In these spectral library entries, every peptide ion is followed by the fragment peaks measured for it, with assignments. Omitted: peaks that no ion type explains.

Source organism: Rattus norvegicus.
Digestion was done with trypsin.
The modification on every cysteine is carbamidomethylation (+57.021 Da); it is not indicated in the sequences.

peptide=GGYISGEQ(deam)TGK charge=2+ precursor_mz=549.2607
(102.055,39) = imm(E)
(129.102,47) = y1-H2O
(136.076,1000) = imm(Y)
(147.113,46) = y1
(186.124,46) = y2-H2O
(187.071,56) = GE internal
(204.135,74) = y2
(250.119,21) = a3
(274.103,21) = SGE internal
(278.113,110) = b3
(305.182,128) = y3
(434.225,39) = y4
(620.289,64) = y6
(707.321,178) = y7
(820.404,55) = y8
Match confidence: almost certain

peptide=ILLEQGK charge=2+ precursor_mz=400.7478
(101.071,203) = imm(Q)
(129.102,731) = y1-H2O
(130.086,727) = y1-NH3
(147.113,751) = y1
(199.180,1000) = a2
(204.134,237) = y2
(227.175,263) = b2
(314.182,206) = y3-H2O
(315.165,369) = y3-NH3
(332.192,260) = y3
(461.235,227) = y4
(574.320,444) = y5
(687.401,201) = y6
Match confidence: almost certain

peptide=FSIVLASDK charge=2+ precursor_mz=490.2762
(120.081,1000) = imm(F)
(129.102,115) = y1-H2O
(130.086,68) = y1-NH3
(147.113,116) = y1
(157.134,22) = LA-CO internal
(173.129,80) = SI-CO internal
(185.129,46) = LA internal
(185.165,137) = IV-CO internal
(201.123,80) = SI internal
(207.113,224) = a2
(213.160,146) = IV internal
(217.097,50) = b2-H2O
(235.108,112) = b2
(244.129,19) = y2-H2O
(245.114,13) = y2-NH3
(262.140,112) = y2
(272.161,12) = LAS internal
(282.182,18) = SIV-H2O internal
(284.197,32) = VLA internal
(300.192,67) = SIV internal
(326.244,27) = IVL internal
(330.181,62) = b3-H2O
(331.162,24) = y3-H2O
(348.192,13) = b3
(349.172,204) = y3
(371.229,14) = VLAS internal
(387.188,26) = LASD internal
(402.198,34) = y4-H2O
(413.276,17) = SIVL internal
(420.209,196) = y4
(515.283,16) = y5-H2O
(533.293,184) = y5
(632.361,160) = y6
(745.446,57) = y7
(832.477,56) = y8
Match confidence: almost certain

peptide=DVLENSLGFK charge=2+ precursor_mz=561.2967
(120.081,97) = imm(F)
(129.102,141) = y1-H2O
(130.086,59) = y1-NH3
(147.113,107) = y1
(173.129,25) = SL-CO internal
(187.108,1000) = a2
(201.124,28) = SL internal
(202.082,25) = NS internal
(215.103,226) = b2
(215.139,69) = LE-CO internal
(243.134,87) = LE internal
(258.144,16) = SLG internal
(294.181,49) = y2
(351.203,176) = y3
(372.187,26) = NSLG internal
(464.287,58) = y4
(551.318,55) = y5
(665.362,133) = y6
(776.391,37) = y7-H2O
(794.403,118) = y7
(907.487,119) = y8
Match confidence: almost certain